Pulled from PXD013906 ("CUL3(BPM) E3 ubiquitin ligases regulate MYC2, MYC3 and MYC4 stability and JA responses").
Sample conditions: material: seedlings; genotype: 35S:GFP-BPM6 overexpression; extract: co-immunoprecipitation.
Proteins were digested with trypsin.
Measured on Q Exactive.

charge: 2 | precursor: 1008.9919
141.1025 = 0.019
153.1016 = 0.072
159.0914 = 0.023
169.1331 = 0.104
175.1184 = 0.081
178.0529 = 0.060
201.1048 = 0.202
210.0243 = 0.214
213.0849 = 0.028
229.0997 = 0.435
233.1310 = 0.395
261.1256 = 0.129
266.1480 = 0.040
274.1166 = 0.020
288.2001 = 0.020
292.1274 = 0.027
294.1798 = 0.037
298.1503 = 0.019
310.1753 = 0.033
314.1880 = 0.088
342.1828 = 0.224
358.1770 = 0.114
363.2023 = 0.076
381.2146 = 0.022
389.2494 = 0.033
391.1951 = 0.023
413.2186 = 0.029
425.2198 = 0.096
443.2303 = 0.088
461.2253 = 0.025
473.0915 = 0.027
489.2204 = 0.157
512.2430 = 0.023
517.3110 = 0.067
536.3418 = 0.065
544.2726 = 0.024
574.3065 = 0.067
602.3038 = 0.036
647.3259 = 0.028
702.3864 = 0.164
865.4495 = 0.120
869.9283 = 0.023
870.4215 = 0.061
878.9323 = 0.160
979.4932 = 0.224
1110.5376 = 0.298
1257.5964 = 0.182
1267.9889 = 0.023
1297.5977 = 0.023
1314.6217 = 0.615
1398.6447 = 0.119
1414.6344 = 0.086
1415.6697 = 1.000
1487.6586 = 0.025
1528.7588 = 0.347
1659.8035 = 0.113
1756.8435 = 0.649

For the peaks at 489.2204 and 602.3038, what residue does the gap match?
The residue matching the gap of 113.0834 is leucine or isoleucine (L/I), residue mass 113.0841.

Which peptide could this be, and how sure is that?
#1 M(+15.99)LPMITGFMNYGQQTLR (confidence 99%)

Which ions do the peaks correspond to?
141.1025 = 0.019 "unknown"
153.1016 = 0.072 "unknown"
159.0914 = 0.023 "unknown"
169.1331 = 0.104 "unknown"
175.1184 = 0.081 "y1"
178.0529 = 0.060 "unknown"
201.1048 = 0.202 "internal PM-CO"
210.0243 = 0.214 "unknown"
213.0849 = 0.028 "unknown"
229.0997 = 0.435 "internal PM"
233.1310 = 0.395 "a2"
261.1256 = 0.129 "b2"
266.1480 = 0.040 "unknown"
274.1166 = 0.020 "unknown"
288.2001 = 0.020 "y2"
292.1274 = 0.027 "unknown"
294.1798 = 0.037 "b3-CH4SO"
298.1503 = 0.019 "unknown"
310.1753 = 0.033 "unknown"
314.1880 = 0.088 "unknown"
342.1828 = 0.224 "internal LPM"
358.1770 = 0.114 "b3"
363.2023 = 0.076 "unknown"
381.2146 = 0.022 "unknown"
389.2494 = 0.033 "y3"
391.1951 = 0.023 "unknown"
413.2186 = 0.029 "unknown"
425.2198 = 0.096 "b4-CH4SO"
443.2303 = 0.088 "internal PMIT"
461.2253 = 0.025 "a4"
473.0915 = 0.027 "unknown"
489.2204 = 0.157 "b4"
512.2430 = 0.023 "unknown"
517.3110 = 0.067 "y4"
536.3418 = 0.065 "unknown"
544.2726 = 0.024 "unknown"
574.3065 = 0.067 "a5"
602.3038 = 0.036 "b5"
647.3259 = 0.028 "unknown"
702.3864 = 0.164 "y6"
865.4495 = 0.120 "y7"
869.9283 = 0.023 "y15-H2O++"
870.4215 = 0.061 "y15-NH3++"
878.9323 = 0.160 "y15++"
979.4932 = 0.224 "y8"
1110.5376 = 0.298 "y9"
1257.5964 = 0.182 "y10"
1267.9889 = 0.023 "unknown"
1297.5977 = 0.023 "unknown"
1314.6217 = 0.615 "y11"
1398.6447 = 0.119 "y12-NH3"
1414.6344 = 0.086 "unknown"
1415.6697 = 1.000 "y12"
1487.6586 = 0.025 "unknown"
1528.7588 = 0.347 "y13"
1659.8035 = 0.113 "y14"
1756.8435 = 0.649 "y15"